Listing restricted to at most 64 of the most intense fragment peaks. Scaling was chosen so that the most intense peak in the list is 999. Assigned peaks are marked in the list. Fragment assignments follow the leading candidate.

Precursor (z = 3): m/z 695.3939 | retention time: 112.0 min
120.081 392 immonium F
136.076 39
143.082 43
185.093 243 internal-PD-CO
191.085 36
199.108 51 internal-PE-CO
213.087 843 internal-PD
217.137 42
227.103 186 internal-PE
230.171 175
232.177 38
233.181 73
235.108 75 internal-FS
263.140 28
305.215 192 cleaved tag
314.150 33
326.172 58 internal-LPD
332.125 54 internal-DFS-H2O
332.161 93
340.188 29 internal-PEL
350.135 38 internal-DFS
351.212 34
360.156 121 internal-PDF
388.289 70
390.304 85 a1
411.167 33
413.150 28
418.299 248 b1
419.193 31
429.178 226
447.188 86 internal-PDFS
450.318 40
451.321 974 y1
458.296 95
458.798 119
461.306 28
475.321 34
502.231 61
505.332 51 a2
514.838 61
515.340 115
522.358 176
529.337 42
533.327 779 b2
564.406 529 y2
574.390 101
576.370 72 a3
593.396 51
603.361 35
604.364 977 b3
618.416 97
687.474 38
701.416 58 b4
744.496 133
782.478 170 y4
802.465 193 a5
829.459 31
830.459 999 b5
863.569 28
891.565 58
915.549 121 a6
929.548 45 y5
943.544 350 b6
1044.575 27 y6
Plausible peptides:
  [TMTpro]-LDAPELPDFSMLK[TMTpro] (confidence 99%)
Modifications: a TMTpro tag on the N-terminus and a TMTpro tag on K13 | Molecular formula: C83[13C]14H156N16[15N]4O27S | Bond coverage: 11 of 12 | Neutral mass: 2083.160 Da
Likely co-fragmented peptide: [TMTpro]-LGVLGFLSTGDQAAK[TMTpro], 3+, precursor 695.75. Ions: b2 475.321, y2 522.358, b3 574.390, y3 593.396, b4 687.474, b5 744.496, b6 891.565

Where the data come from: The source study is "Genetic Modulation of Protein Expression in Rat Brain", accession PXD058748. The biological material was derived from Rattus norvegicus. Sample details: material: whole brain. The protein sample was treated with trypsin for digestion. Acquisition details: instrument Orbitrap Fusion, fragmentation HCD.